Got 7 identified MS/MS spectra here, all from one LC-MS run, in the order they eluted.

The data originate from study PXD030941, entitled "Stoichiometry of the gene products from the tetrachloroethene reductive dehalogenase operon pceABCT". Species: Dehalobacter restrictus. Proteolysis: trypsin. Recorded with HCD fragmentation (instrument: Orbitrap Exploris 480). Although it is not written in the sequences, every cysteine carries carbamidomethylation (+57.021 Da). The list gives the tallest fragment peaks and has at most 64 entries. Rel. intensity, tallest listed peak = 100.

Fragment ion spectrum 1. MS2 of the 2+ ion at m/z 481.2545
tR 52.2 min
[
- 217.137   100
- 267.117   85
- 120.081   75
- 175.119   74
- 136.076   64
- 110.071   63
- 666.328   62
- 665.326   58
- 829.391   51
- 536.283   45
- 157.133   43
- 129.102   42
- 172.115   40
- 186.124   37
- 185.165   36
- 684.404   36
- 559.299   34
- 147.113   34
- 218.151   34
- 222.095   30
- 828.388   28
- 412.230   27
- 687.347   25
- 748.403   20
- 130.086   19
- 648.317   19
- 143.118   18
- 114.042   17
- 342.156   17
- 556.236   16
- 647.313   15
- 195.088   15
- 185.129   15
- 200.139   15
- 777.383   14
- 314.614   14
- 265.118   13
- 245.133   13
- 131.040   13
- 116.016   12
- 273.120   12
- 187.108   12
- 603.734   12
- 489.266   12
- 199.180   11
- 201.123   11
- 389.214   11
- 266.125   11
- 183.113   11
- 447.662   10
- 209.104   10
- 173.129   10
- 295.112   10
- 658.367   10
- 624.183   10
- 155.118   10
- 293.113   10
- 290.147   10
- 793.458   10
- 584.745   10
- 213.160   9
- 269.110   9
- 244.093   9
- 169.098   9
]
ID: AIEALMEGK (90%)
Backbone bonds with an ion: 2 of 8
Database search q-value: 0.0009
From protein: ATP-dependent 6-phosphofructokinase (pfkA, A0A857DJS5)
Location: 274-282
Taxon: Dehalobacter restrictus
Identified fragments: 129.102 y(1)-H2O; 130.086 y(1)-NH3; 147.113 y(1); 157.133 a(2); 185.129 b(2); 186.124 y(2)-H2O; 187.108 y(2)-NH3; 559.299 y(5)-H2O; 777.383 y(7)
Likely also present: MYEFVDR (2+), giving 175.119 y(1); 290.147 y(2); 295.112 b(2); 389.214 y(3); 536.283 y(4); 665.326 y(5); 828.388 y(6)

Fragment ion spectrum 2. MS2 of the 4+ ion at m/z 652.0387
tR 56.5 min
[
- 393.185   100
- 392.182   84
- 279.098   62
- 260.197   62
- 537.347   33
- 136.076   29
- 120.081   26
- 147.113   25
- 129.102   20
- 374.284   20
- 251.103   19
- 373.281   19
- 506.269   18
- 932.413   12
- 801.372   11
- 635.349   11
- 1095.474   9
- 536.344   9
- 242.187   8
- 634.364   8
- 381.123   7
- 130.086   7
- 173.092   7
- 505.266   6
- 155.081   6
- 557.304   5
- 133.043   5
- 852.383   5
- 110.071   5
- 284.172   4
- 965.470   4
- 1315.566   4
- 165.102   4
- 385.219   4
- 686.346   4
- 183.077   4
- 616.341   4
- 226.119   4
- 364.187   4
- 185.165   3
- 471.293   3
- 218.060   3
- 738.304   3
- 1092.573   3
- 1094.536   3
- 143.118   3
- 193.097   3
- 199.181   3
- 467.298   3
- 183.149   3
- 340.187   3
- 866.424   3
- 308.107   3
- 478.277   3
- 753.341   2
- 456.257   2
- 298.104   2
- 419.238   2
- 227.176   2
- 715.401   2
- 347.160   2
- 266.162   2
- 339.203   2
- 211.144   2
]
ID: EADSNKPAGLFCGYYMDETATHK (99%)
Backbone bonds with an ion: 11 of 22
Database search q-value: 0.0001
From protein: AMP-binding protein (GQ588_08045, A0A857DJP8)
Location: 400-422
Taxon: Dehalobacter restrictus
Identified fragments: 110.071 immonium H; 120.081 immonium F; 129.102 y(1)-H2O; 130.086 y(1)-NH3; 133.043 immonium C(cam); 136.076 immonium Y; 147.113 y(1); 173.092 a(2); 183.077 b(2)-H2O; 226.119 internal PAG; 266.162 y(2)-H2O; 284.172 y(2); 298.104 b(3)-H2O; 339.203 internal PAGL; 381.123 internal CGY; 385.219 y(3); 392.182 y(7)-H2O++; 456.257 y(4); 557.304 y(5); 686.346 y(6); 738.304 y(12)++; 801.372 y(7); 852.383 b(9)-H2O; 932.413 y(8); 965.470 b(10)-H2O; 1095.474 y(9); 1315.566 y(11)

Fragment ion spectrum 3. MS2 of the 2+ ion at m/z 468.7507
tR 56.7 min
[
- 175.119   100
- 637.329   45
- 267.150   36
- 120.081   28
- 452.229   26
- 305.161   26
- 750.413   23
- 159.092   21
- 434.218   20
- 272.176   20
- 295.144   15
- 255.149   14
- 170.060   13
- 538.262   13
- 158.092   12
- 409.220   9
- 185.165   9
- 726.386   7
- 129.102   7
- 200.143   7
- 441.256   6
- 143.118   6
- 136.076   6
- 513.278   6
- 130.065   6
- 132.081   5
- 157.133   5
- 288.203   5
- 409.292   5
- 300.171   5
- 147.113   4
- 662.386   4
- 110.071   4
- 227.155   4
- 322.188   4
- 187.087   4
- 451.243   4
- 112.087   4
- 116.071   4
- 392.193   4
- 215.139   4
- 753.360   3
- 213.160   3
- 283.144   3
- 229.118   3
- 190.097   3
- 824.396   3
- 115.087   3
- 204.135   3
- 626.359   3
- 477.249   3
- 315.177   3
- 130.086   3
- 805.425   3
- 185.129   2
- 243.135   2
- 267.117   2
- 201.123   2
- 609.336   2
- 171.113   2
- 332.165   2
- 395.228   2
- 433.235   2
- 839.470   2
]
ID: WLVEYAR (99%)
Backbone bonds with an ion: 5 of 6
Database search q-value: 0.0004
From protein: Small ribosomal subunit protein uS7 (rpsG, A0A857DEE8)
Location: 103-109
Taxon: Dehalobacter restrictus
Identified fragments: 112.087 immonium R-NH3; 136.076 immonium Y; 158.092 y(1)-NH3; 159.092 immonium W; 175.119 y(1); 185.165 internal LV-CO; 201.123 internal VE-CO; 213.160 internal LV; 229.118 internal VE; 272.176 a(2); 300.171 b(2); 392.193 y(3)-NH3; 409.220 y(3); 538.262 y(4); 637.329 y(5); 750.413 y(6)

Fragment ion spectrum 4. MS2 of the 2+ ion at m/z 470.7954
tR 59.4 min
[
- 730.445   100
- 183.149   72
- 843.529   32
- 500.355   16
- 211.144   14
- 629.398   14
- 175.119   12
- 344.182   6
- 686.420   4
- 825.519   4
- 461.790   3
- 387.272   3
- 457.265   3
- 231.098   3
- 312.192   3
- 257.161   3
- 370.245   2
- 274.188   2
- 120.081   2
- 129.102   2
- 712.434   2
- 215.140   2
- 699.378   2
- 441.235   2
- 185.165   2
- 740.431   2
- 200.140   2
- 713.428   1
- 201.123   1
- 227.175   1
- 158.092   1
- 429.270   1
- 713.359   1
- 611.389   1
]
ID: PITELLVR (99%)
Backbone bonds with an ion: 7 of 7
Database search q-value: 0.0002
From protein: AMP-binding protein (GQ588_07940, A0A857DJM7)
Location: 2-9
Taxon: Dehalobacter restrictus
Identified fragments: 158.092 y(1)-NH3; 175.119 y(1); 183.149 a(2); 211.144 b(2); 215.140 internal IT; 227.175 internal LL; 231.098 internal TE; 257.161 y(2)-NH3; 274.188 y(2); 312.192 b(3); 344.182 internal ITE; 370.245 y(3)-NH3; 387.272 y(3); 441.235 b(4); 457.265 internal ITEL; 461.790 p-H2O++; 500.355 y(4); 611.389 y(5)-H2O; 629.398 y(5); 712.434 y(6)-H2O; 730.445 y(6); 825.519 y(7)-H2O; 843.529 y(7)

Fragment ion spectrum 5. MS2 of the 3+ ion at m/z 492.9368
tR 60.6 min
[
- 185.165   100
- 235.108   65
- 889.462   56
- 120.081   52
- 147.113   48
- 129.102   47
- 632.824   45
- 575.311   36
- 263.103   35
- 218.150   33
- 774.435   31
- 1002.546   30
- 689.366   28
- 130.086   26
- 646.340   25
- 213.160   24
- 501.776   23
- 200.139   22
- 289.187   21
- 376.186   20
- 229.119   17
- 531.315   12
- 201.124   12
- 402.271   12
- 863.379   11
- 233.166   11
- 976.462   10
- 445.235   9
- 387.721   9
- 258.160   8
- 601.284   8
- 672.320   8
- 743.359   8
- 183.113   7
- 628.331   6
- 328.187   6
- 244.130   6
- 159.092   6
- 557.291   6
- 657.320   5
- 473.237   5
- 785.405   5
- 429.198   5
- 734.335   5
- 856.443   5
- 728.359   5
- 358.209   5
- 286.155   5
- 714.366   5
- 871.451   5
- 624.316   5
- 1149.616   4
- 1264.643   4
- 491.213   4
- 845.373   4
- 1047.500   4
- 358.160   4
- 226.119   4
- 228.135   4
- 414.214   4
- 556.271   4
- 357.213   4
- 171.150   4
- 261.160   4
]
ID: VLDFLDKDELAAK (99%)
Backbone bonds with an ion: 12 of 12
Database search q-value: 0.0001
From protein: Adenylosuccinate synthetase (purA, A0A857DMI8)
Location: 147-159
Taxon: Dehalobacter restrictus
Identified fragments: 120.081 immonium F; 129.102 y(1)-H2O; 130.086 y(1)-NH3; 147.113 y(1); 185.165 a(2); 200.139 y(2)-H2O; 201.124 y(2)-NH3; 213.160 b(2); 218.150 y(2); 229.119 internal LD; 233.166 internal FL-CO; 235.108 internal DF-CO; 244.130 internal DK; 261.160 internal FL; 263.103 internal DF; 289.187 y(3); 328.187 b(3); 357.213 internal LDK; 358.160 internal DEL; 376.186 internal LDF; 387.721 y(7)++; 402.271 y(4); 429.198 internal DELA; 445.235 y(8)++; 491.213 internal DFLD; 501.776 y(9)++; 531.315 y(5); 575.311 y(10)++; 624.316 y(11)-NH3++; 628.331 y(6)-H2O; 632.824 y(11)++; 646.340 y(6); 689.366 y(12)++; 774.435 y(7); 871.451 y(8)-H2O; 889.462 y(8); 1002.546 y(9); 1149.616 y(10); 1264.643 y(11)

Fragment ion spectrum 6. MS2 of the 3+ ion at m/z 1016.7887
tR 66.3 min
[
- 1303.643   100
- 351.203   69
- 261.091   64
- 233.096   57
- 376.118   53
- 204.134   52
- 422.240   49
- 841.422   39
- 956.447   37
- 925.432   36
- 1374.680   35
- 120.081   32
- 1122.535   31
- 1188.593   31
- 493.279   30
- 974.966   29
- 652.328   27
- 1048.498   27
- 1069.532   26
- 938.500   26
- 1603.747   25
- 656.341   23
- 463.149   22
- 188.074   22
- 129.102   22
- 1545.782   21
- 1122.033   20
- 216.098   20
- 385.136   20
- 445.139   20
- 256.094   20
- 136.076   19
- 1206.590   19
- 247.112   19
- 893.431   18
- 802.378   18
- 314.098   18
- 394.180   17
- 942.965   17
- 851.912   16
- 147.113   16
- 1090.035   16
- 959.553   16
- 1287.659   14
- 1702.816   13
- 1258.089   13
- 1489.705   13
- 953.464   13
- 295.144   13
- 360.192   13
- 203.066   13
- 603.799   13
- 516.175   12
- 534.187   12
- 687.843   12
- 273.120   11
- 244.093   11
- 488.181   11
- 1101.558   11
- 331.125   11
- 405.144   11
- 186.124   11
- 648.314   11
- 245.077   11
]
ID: MEDSAGSQFFVM(ox)VNDAPHLDGQYAAFGK (99%)
Backbone bonds with an ion: 23 of 27
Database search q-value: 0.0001
From protein: Peptidyl-prolyl cis-trans isomerase (GQ588_03165, A0A857DGW0)
Location: 99-126
Taxon: Dehalobacter restrictus
Identified fragments: 120.081 immonium F; 129.102 y(1)-H2O; 136.076 immonium Y; 147.113 y(1); 186.124 y(2)-H2O; 203.066 internal DS; 204.134 y(2); 216.098 internal SQ; 233.096 a(2); 245.077 internal ED; 247.112 internal VM(ox); 261.091 b(2); 273.120 internal GSQ; 295.144 internal FF; 331.125 internal DSAG; 351.203 y(3); 376.118 b(3); 394.180 internal FVM(ox); 422.240 y(4); 445.139 b(4)-H2O; 463.149 b(4); 493.279 y(5); 516.175 b(5)-H2O; 534.187 b(5); 603.799 y(11)++; 648.314 internal PHLDGQ; 652.328 y(12)++; 656.341 y(6); 687.843 y(13)++; 802.378 y(15)++; 841.422 y(8); 851.912 y(16)++; 893.431 y(17)-CH4SO++; 925.432 y(17)++; 942.965 y(18)-CH4SO++; 956.447 y(9); 974.966 y(18)++; 1048.498 y(19)++; 1069.532 y(10); 1090.035 y(20)-CH4SO++; 1122.033 y(20)++; 1122.535 y(20)++ isotope; 1206.590 y(11); 1258.089 y(23)++; 1303.643 y(12); 1374.680 y(13); 1489.705 y(14); 1603.747 y(15); 1702.816 y(16)
Likely also present: NEVM(ox)EQVSYPALFEAYK (2+), giving 244.093 b(2); 938.500 y(8); 1101.558 y(9); 1188.593 y(10); 1287.659 y(11)

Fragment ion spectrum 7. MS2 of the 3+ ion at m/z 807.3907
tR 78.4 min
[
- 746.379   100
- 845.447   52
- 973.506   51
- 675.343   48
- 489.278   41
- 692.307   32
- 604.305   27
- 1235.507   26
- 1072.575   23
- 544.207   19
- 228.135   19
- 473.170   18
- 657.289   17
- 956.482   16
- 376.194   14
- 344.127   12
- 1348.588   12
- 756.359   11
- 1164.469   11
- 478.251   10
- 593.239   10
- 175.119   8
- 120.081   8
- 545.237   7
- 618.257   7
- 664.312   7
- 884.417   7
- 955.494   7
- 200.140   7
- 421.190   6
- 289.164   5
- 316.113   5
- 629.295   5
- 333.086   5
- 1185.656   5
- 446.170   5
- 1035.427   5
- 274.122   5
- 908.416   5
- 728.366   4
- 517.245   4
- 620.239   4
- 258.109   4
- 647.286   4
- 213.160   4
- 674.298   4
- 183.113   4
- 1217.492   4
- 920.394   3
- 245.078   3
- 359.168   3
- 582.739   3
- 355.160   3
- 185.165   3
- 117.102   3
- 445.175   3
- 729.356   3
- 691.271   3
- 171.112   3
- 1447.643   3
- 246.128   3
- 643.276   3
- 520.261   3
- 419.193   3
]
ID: VGDCLFPMDEALVQVAADISNR (99%)
Backbone bonds with an ion: 16 of 21
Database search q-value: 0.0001
From protein: Imidazoleglycerol-phosphate dehydratase (hisB, A0A857DIL6)
Location: 91-112
Taxon: Dehalobacter restrictus
Identified fragments: 120.081 immonium F; 171.112 internal VA; 175.119 y(1); 185.165 internal LV-CO; 200.140 internal VQ-CO; 213.160 internal LV; 228.135 internal VQ; 245.078 internal DE; 246.128 internal CL-CO; 258.109 internal AAD; 274.122 internal CL; 289.164 y(2); 316.113 internal DEA; 333.086 internal GDC; 344.127 internal PMD; 359.168 y(3)-NH3; 376.194 y(3); 421.190 internal CLF; 446.170 internal GDCL; 473.170 internal PMDE; 478.251 y(9)-H2O++; 489.278 y(4); 517.245 a(5); 544.207 internal PMDEA; 545.237 b(5); 604.305 y(5); 657.289 internal PMDEAL; 664.312 a(6); 674.298 b(6)-H2O; 675.343 y(6); 692.307 b(6); 728.366 y(7)-H2O; 729.356 y(7)-NH3; 746.379 y(7); 845.447 y(8); 920.394 b(8); 955.494 y(9)-H2O; 956.482 y(9)-NH3; 973.506 y(9); 1035.427 b(9); 1072.575 y(10); 1164.469 b(10); 1185.656 y(11); 1217.492 b(11)-H2O; 1235.507 b(11); 1348.588 b(12)